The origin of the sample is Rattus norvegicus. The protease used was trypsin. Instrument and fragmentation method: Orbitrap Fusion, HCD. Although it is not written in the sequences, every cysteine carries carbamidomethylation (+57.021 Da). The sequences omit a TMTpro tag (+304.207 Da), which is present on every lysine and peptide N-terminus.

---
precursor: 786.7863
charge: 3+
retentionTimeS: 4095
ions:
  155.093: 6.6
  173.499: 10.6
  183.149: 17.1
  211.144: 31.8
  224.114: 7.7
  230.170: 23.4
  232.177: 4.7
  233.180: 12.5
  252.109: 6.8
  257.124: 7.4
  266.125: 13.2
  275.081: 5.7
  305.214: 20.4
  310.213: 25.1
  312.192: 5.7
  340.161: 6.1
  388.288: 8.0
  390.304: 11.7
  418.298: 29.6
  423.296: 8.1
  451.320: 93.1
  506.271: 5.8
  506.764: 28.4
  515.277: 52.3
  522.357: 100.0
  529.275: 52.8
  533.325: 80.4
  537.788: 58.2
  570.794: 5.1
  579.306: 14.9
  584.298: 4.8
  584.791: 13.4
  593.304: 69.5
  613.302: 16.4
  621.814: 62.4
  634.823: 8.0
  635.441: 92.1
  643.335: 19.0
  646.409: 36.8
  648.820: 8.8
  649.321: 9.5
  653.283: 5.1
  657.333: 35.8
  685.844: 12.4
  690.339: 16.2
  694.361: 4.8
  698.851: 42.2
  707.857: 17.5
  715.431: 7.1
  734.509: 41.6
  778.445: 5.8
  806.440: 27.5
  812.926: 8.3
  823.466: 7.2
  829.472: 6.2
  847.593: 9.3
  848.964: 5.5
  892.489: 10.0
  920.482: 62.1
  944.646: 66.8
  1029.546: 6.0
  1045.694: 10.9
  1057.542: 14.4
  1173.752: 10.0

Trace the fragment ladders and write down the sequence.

For precursor m/z 786.7863 and charge 3+: neutral mass 2357.337 Da.

With water plus a proton (19.018) as the starting point, the y ladder from the C-terminus reads:
y1 451.320: +432.302 = K(+304.21)
y2 522.357: +71.037 = A
y3 635.441: +113.084 = L/I
y4 734.509: +99.068 = V
y5 847.593: +113.084 = L/I
y6 944.646: +97.053 = P
y7 1045.694: +101.048 = T
y(n) 1173.752: +128.058 = possibly Q, or A + G (order not shown)
The last y ion falls 1184.59 short of MH+, which corresponds to a gap, not read here

In the b series, reading runs from the N-terminus and begins at a proton (1.007):
b1 418.298: +417.291 = L/I with the terminal +304.21
b2 533.325: +115.027 = D
b3 646.409: +113.084 = L/I
b4 806.440: +160.031 = C(+57.02)
b5 920.482: +114.042 = N
b6 1057.542: +137.060 = H

Joining the ladders at b 1057.542 and y 1173.752: 128.06 = Q

Reading, N- to C-terminus: LDLCNHQ<128.058>TPLVLAK (unresolved stretches are given as masses). L = Leu or Ile.

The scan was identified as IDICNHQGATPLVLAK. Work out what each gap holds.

128.058: GA, 128.059 by calculation
Calculated mass 2357.339 Da; observed 2357.337 Da.

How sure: secure
Labelled peaks:
y1	451.320
y2	522.357
y3	635.441
y4	734.509
y5	847.593
y6	944.646
y7	1045.694
y9	1173.752
b1	418.298
b2	533.325
b3	646.409
b4	806.440
b5	920.482
b6	1057.542
b6^2	529.275
b7^2	593.304
b8^2	621.814
b9^2	657.333
b10^2	707.857
b12^2	812.926
b7-H2O^2	584.298
b7-NH3^2	584.791
b8-NH3^2	613.302
b9-NH3^2	648.820
b10-H2O^2	698.851
a1	390.304
a4	778.445
a5	892.489
a6	1029.546
internal PL-CO	183.149
internal PL	211.144
internal NH-CO	224.114
internal NH	252.109
internal QGA	257.124
internal HQ	266.125
internal CN	275.081
internal PLV	310.213
internal TPL	312.192
internal PLVL	423.296
whole tag	305.214
b9-NH3^2+i	649.321